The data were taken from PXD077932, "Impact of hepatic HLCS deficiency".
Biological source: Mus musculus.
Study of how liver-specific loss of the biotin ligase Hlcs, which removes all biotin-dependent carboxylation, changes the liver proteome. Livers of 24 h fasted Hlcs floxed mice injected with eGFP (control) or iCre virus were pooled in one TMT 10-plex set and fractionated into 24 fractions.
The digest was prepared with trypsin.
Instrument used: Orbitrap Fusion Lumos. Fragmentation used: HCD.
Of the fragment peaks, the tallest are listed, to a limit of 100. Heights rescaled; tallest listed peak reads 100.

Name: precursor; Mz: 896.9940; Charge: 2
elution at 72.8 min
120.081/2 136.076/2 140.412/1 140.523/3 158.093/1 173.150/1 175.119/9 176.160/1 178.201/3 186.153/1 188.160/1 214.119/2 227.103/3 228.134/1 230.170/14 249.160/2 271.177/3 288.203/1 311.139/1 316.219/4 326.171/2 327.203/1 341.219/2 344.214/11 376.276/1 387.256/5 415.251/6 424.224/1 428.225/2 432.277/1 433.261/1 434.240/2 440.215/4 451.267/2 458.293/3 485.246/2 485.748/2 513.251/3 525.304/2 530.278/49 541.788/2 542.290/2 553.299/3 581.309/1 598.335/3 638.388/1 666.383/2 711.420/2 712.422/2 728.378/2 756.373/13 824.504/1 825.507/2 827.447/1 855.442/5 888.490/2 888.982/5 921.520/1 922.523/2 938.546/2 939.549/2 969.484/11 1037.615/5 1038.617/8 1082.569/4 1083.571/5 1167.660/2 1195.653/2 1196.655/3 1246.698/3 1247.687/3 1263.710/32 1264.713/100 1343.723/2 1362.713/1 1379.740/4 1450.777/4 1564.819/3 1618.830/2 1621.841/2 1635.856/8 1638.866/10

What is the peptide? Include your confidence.
[TMT6plex]-NADPEVNLLFYLR
Confidence: firm

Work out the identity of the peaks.
- 120.08: immonium F
- 136.08: immonium Y
- 158.09: y1-17
- 175.12: y1
- 214.12: int VN
- 227.10: int PE
- 228.13: int NL
- 230.17: tag ion
- 271.18: y2-17
- 288.20: y2
- 311.14: int FY
- 316.22: a1
- 326.17: int PEV
- 327.20: int VNL
- 341.22: int NLL
- 344.21: b1
- 387.26: a2
- 415.25: b2
- 424.22: int LFY
- 434.24: y3-17
- 440.22: int PEVN
- 451.27: y3
- 513.25: b3-17
- 530.28: b3
- 553.30: int PEVNL
- 581.31: y4-17
- 598.34: y4
- 666.38: int PEVNLL
- 711.42: y5
- 728.38: a5
- 756.37: b5
- 824.50: y6
- 827.45: a6
- 855.44: b6
- 921.52: y7-17
- 938.55: y7
- 939.55: y7 M+1
- 969.48: b7
- 1037.62: y8
- 1082.57: b8
- 1083.57: b8 M+1
- 1167.66: a9
- 1195.65: b9
- 1263.71: y10

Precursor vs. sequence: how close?
theoretical_mz=896.9934; error=+0.7 ppm.

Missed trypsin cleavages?
None.

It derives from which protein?
Aldehyde oxidase 3 (Aox3, G3X982), residues 23 to 35.